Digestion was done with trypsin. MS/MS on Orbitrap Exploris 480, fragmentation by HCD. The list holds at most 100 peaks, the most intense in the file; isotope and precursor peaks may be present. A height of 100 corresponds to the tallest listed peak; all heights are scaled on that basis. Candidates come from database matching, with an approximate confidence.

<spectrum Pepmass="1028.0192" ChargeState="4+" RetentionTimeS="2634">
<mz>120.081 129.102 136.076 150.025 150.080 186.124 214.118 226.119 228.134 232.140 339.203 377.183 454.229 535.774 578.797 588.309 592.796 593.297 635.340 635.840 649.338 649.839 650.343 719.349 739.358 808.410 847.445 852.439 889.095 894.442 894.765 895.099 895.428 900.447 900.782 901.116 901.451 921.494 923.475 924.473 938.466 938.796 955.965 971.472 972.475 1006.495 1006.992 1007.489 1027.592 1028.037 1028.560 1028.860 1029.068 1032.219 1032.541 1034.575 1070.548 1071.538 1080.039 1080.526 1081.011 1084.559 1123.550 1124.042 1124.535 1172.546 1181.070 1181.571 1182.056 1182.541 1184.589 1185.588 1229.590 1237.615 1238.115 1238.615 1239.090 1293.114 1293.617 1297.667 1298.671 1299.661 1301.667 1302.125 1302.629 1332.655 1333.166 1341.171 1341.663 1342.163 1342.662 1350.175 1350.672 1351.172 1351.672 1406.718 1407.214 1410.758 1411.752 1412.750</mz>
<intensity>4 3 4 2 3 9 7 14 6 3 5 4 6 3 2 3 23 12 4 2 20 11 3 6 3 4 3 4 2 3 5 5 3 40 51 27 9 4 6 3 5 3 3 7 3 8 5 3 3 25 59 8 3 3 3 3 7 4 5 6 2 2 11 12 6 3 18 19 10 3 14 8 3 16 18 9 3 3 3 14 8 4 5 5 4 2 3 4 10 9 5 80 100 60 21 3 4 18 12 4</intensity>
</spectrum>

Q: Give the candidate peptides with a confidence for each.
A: NVYPHQIAFNLLPQIDSFTENGYTKEELKMLNEGR, probability 0.99

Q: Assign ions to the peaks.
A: 120.081 (immonium F), 136.076 (immonium Y), 186.124 (a(2)), 214.118 (b(2)), 226.119 (int(PQ)), 228.134 (int(NL)), 232.140 (y(2)), 339.203 (int(LPQ)), 377.183 (b(3)), 454.229 (int(PQID)), 535.774 (b(9)++), 588.309 (y(5)), 592.796 (b(10)++), 593.297 (b(10)++ M+1), 649.338 (b(11)++), 649.839 (b(11)++ M+1), 650.343 (b(11)++ M+2), 719.349 (y(6)), 739.358 (b(6)), 847.445 (y(7)), 852.439 (b(7)), 900.447 (y(23)+++), 900.782 (y(23)+++ M+1), 901.116 (y(23)+++ M+2), 901.451 (y(23)+++ M+3), 923.475 (b(8)), 924.473 (b(8) M+1), 955.965 (y(16)++), 1006.495 (y(17)++), 1006.992 (y(17)++ M+1), 1007.489 (y(17)++ M+2), 1070.548 (b(9)), 1080.039 (y(18)++), 1123.550 (y(19)++), 1124.042 (y(19)++ M+1), 1124.535 (y(19)++ M+2), 1172.546 (y(20)-NH3++), 1181.070 (y(20)++), 1181.571 (y(20)++ M+1), 1184.589 (b(10)), 1185.588 (b(10) M+1), 1237.615 (y(21)++), 1238.115 (y(21)++ M+1), 1238.615 (y(21)++ M+2), 1293.114 (y(22)-NH3++), 1293.617 (y(22)-NH3++ M+1), 1297.667 (b(11)), 1298.671 (b(11) M+1), 1341.171 (y(23)-H2O++), 1341.663 (y(23)-NH3++), 1342.163 (y(23)-NH3++ M+1), 1342.662 (y(23)-NH3++ M+2), 1350.175 (y(23)++), 1350.672 (y(23)++ M+1), 1351.172 (y(23)++ M+2), 1351.672 (y(23)++ M+3), 1406.718 (y(24)++), 1407.214 (y(24)++ M+1), 1410.758 (b(12)), 1411.752 (b(12) M+1), 1412.750 (b(12) M+2)